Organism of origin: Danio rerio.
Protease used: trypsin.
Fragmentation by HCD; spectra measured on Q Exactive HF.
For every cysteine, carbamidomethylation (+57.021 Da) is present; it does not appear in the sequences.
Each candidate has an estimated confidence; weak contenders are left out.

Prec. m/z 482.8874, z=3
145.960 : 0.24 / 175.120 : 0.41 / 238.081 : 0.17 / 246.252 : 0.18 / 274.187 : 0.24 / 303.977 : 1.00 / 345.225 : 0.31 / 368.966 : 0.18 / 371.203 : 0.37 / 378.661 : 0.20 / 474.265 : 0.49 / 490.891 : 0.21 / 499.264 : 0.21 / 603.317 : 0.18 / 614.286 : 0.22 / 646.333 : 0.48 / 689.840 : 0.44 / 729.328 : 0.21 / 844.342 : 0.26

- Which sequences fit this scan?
  RDVQDDDEEAVR (prob. 99%)

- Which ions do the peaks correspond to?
  474.265: y4
175.120: y1
371.203: b3
345.225: y3
844.342: b7
274.187: y2
614.286: b5
499.264: b4
729.328: b6
603.317: y5